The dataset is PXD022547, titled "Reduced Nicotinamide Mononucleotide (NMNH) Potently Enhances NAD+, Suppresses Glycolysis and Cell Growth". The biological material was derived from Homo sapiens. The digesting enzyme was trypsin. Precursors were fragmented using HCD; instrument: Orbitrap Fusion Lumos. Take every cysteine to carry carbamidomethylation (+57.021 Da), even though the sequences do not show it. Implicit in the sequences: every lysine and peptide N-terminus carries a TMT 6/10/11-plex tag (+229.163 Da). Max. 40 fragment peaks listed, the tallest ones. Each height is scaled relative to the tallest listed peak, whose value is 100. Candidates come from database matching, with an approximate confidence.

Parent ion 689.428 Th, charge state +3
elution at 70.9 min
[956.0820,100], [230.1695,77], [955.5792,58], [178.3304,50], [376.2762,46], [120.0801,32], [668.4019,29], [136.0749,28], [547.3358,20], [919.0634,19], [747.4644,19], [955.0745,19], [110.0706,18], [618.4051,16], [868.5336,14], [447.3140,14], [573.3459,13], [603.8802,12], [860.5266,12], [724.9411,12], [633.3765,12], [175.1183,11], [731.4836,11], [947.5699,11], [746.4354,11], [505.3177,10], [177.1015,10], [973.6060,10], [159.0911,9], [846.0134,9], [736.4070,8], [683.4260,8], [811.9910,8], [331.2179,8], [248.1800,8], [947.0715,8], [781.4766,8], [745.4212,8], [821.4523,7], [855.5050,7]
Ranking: {"TLEYKIEILEK": "99%"}
Elemental formula: C88[13C]12H167N16[15N]3O26
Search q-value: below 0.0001
Residues the ladder does not order: none
Marked peaks:
[956.0820,100] ?, [230.1695,77] tag ion, [955.5792,58] ?, [178.3304,50] ?, [376.2762,46] y(1), [120.0801,32] ?, [668.4019,29] b(7) 2+, [136.0749,28] imm(Y), [547.3358,20] b(5) 2+, [919.0634,19] ?, [747.4644,19] y(8) 2+, [955.0745,19] ?, [110.0706,18] ?, [618.4051,16] y(3), [868.5336,14] y(10) 2+, [447.3140,14] ?, [573.3459,13] b(3), [603.8802,12] b(6) 2+, [860.5266,12] y(5), [724.9411,12] b(8) 2+, [633.3765,12] ?, [175.1183,11] ?, [731.4836,11] y(4), [947.5699,11] ?, [746.4354,11] ?, [505.3177,10] y(2), [177.1015,10] ?, [973.6060,10] y(6), [159.0911,9] ?, [846.0134,9] b(10) 2+, [736.4070,8] b(4), [683.4260,8] parent-H2O 3+, [811.9910,8] y(9) 2+, [331.2179,8] b(1), [248.1800,8] ?, [947.0715,8] ?, [781.4766,8] b(9) 2+, [745.4212,8] ?, [821.4523,7] ?, [855.5050,7] ?